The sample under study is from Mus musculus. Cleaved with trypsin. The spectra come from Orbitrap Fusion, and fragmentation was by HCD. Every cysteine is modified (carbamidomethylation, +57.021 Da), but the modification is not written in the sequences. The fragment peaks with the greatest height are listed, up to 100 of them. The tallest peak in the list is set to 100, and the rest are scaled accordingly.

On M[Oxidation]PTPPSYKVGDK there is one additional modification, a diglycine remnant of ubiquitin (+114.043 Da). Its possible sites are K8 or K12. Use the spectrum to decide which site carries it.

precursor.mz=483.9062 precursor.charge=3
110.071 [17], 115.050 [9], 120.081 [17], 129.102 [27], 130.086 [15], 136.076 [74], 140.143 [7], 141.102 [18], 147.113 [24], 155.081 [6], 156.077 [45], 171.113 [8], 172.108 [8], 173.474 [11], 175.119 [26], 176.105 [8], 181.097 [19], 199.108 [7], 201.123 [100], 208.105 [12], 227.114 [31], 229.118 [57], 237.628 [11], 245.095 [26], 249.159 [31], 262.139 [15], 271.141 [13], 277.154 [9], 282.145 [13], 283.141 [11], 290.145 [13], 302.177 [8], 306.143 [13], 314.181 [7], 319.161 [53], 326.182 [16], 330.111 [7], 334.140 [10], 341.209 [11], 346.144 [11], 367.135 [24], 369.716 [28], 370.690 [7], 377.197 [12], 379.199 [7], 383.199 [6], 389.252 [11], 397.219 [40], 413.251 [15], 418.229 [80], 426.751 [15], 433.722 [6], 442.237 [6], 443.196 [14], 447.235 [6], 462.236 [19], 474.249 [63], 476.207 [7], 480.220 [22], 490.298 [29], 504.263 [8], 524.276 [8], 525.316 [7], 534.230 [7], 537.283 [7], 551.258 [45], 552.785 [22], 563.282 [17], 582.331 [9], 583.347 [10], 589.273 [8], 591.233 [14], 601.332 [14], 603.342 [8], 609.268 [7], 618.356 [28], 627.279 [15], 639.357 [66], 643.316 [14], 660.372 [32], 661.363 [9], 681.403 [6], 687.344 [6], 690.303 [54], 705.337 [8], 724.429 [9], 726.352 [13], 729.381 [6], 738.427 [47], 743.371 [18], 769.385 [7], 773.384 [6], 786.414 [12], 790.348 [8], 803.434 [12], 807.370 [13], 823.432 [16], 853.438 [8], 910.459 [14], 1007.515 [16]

Modification site K8, peptide M[Oxidation]PTPPSYK[GG]VGDK. The observation of y1 at 147.113, y3 at 319.161 and y4 at 418.229 is consistent with K8 and inconsistent with K12.

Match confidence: firm
Assigned peaks:
129.102 y1-H2O
130.086 y1-NH3
136.076 immonium Y
147.113 y1
181.097 b2-CH4SO
245.095 b2
262.139 y2
282.145 b3-CH4SO
319.161 y3
346.144 b3
379.199 b4-CH4SO
418.229 y4
443.196 b4
504.263 y8²⁺
552.785 y9²⁺
563.282 b6-CH4SO
609.268 b6-H2O
627.279 b6
643.316 y11-NH3²⁺
660.372 y5
687.344 int. PPSYK[GG]
786.414 int. PPSYK[GG]V
790.348 b7
823.432 y6
910.459 y7
1007.515 y8